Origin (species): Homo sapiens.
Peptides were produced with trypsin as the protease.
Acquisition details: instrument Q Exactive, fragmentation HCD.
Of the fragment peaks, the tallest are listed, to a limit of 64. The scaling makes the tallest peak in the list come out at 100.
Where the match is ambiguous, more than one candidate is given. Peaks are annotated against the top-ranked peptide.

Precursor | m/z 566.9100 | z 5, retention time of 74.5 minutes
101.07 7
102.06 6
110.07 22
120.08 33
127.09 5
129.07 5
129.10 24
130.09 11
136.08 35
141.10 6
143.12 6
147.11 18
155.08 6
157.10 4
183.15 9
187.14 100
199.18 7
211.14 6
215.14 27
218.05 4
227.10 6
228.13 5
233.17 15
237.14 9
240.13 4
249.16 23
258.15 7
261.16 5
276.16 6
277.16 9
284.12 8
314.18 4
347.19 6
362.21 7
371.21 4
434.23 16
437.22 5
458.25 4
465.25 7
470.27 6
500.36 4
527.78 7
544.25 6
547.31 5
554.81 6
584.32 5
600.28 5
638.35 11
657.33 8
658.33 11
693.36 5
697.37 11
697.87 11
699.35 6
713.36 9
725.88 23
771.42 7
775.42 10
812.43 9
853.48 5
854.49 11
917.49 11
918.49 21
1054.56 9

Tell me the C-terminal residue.
Lysine [K].

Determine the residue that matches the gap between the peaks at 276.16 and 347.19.
The difference is 71.03, which corresponds to alanine (A), residue mass 71.04.

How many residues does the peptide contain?
Peptide length = 25 residues.

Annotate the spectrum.
147.11: y1+ +K, 276.16: y2+ +E, 347.19: y3+ +A, 434.23: y4+ +S, 547.31: y5+ +L, 917.49: y8+ +EQL, 584.32: y10++ +LH, 697.37: y12++ +PE, 465.25: y12+++, 725.88: y13++ +G, 775.42: y14++ +V, 277.16: b2+ +LY, 713.36: b6+, 812.43: b7+ +V, 129.10: y1-H2O+, 130.09: y1-NH3+, 258.15: y2-H2O+, 249.16: a2+, 228.13: internal AGV, 284.12: internal GPE, 371.21: internal K[GG]AG, 437.22: internal VHEA, 470.27: internal VK[GG]AG, 101.07: imm(Q), 102.06: imm(E), 110.07: imm(H), 136.08: imm(Y), 697.87: y12++ isotope

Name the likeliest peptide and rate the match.
LYVHEAVK[GG]AGVVGPELHEQLLSAEK - very strong, 99%

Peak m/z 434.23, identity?
The signal at m/z 434.23 corresponds to y4+, namely the last 4 residues (SAEK), charge 1+.

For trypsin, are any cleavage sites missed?
None were missed.